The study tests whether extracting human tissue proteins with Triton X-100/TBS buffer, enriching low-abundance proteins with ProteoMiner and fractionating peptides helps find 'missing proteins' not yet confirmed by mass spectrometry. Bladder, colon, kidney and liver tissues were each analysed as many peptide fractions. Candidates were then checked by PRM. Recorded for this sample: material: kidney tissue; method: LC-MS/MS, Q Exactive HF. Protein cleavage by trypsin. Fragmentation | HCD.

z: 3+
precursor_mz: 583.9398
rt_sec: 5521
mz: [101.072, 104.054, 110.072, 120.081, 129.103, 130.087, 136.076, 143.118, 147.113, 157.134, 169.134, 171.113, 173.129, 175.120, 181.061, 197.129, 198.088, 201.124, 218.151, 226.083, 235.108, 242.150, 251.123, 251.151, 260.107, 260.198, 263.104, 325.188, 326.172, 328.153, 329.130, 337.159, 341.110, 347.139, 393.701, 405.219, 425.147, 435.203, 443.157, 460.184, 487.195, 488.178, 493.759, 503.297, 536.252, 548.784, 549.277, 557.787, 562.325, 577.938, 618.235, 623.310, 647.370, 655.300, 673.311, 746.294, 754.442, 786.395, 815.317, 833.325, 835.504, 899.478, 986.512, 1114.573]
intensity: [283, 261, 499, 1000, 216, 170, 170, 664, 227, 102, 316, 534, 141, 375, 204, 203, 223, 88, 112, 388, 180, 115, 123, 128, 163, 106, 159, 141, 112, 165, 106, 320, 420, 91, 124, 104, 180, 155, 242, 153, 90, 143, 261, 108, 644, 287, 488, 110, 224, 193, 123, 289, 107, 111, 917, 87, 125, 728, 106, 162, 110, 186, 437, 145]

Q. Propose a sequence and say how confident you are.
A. QNDFMQSILHTMER
P(correct): 99%

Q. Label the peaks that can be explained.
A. 175.120 y1, 435.203 y3, 536.252 y4, 673.311 y5, 337.159 y5++, 786.395 y6, 393.701 y6++, 899.478 y7, 986.512 y8, 493.759 y8++, 1114.573 y9, 557.787 y9++, 623.310 y10++, 655.300 y5-H2O, 328.153 y5-H2O++, 548.784 y9-H2O++, 549.277 y9-NH3++, 226.083 b2-NH3, 341.110 b3-NH3, 487.195 b4-H2O, 488.178 b4-NH3, 618.235 b5-H2O, 746.294 b6-H2O, 833.325 b7-H2O, 101.072 a1, 577.938 precursor-H2O+++, 173.129 SI-CO internal, 201.124 SI internal, 235.108 DF-CO internal, 251.151 LH internal, 260.107 MQ internal, 263.104 DF internal, 329.130 MQS-H2O internal, 347.139 MQS internal, 104.054 imm. M, 110.072 imm. H, 120.081 imm. F

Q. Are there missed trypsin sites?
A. Missed sites: 0.